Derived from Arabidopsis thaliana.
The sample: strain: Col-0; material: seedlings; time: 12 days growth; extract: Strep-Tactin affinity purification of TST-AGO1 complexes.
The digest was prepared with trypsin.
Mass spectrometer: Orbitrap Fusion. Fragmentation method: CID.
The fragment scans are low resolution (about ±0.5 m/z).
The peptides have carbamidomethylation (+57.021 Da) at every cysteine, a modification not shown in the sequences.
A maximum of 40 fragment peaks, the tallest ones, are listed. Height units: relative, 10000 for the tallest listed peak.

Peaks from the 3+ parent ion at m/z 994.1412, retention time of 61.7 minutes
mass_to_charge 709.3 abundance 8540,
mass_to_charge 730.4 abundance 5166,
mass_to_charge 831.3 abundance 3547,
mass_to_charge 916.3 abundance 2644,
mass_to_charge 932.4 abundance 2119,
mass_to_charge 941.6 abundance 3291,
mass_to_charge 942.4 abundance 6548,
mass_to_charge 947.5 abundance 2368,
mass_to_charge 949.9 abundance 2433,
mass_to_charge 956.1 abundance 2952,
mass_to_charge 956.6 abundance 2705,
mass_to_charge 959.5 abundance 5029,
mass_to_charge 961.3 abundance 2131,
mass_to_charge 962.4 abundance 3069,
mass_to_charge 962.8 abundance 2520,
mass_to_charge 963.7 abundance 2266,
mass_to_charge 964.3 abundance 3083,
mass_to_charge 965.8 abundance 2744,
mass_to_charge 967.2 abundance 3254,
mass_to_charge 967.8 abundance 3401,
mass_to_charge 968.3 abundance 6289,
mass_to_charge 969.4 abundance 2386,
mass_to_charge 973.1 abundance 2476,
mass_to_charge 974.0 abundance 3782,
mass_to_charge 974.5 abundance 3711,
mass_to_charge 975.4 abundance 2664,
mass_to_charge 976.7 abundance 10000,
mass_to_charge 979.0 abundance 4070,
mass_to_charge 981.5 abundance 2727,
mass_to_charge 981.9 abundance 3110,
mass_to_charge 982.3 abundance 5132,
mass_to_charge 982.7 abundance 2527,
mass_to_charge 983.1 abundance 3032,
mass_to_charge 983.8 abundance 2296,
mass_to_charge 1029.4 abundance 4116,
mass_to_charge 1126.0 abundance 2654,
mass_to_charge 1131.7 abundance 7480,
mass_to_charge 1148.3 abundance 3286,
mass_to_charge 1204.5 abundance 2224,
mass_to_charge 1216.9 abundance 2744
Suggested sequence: AYNSNGLGFGDGYVEVLAATQTPGESGKR, carrying a sodium ion in place of a proton (+21.982 Da) at an undetermined site (confidence 0.40)
Observed mass: 2979.402 Da
Identified fragments:
mass_to_charge 709.3 abundance 8540 ion n/a,
mass_to_charge 730.4 abundance 5166 ion y7,
mass_to_charge 831.3 abundance 3547 ion y8,
mass_to_charge 916.3 abundance 2644 ion y27+++ or b18-H2O++,
mass_to_charge 932.4 abundance 2119 ion n/a,
mass_to_charge 941.6 abundance 3291 ion n/a,
mass_to_charge 942.4 abundance 6548 ion n/a,
mass_to_charge 947.5 abundance 2368 ion n/a,
mass_to_charge 949.9 abundance 2433 ion n/a,
mass_to_charge 956.1 abundance 2952 ion n/a,
mass_to_charge 956.6 abundance 2705 ion n/a,
mass_to_charge 959.5 abundance 5029 ion y9,
mass_to_charge 961.3 abundance 2131 ion b19++,
mass_to_charge 962.4 abundance 3069 ion n/a,
mass_to_charge 962.8 abundance 2520 ion n/a,
mass_to_charge 963.7 abundance 2266 ion n/a,
mass_to_charge 964.3 abundance 3083 ion n/a,
mass_to_charge 965.8 abundance 2744 ion n/a,
mass_to_charge 967.2 abundance 3254 ion n/a,
mass_to_charge 967.8 abundance 3401 ion n/a,
mass_to_charge 968.3 abundance 6289 ion n/a,
mass_to_charge 969.4 abundance 2386 ion n/a,
mass_to_charge 973.1 abundance 2476 ion n/a,
mass_to_charge 974.0 abundance 3782 ion n/a,
mass_to_charge 974.5 abundance 3711 ion n/a,
mass_to_charge 975.4 abundance 2664 ion n/a,
mass_to_charge 976.7 abundance 10000 ion n/a,
mass_to_charge 979.0 abundance 4070 ion n/a,
mass_to_charge 981.5 abundance 2727 ion b10,
mass_to_charge 981.9 abundance 3110 ion n/a,
mass_to_charge 982.3 abundance 5132 ion n/a,
mass_to_charge 982.7 abundance 2527 ion n/a,
mass_to_charge 983.1 abundance 3032 ion n/a,
mass_to_charge 983.8 abundance 2296 ion n/a,
mass_to_charge 1029.4 abundance 4116 ion y20++,
mass_to_charge 1126.0 abundance 2654 ion b22++,
mass_to_charge 1131.7 abundance 7480 ion y11,
mass_to_charge 1148.3 abundance 3286 ion n/a,
mass_to_charge 1204.5 abundance 2224 ion n/a,
mass_to_charge 1216.9 abundance 2744 ion n/a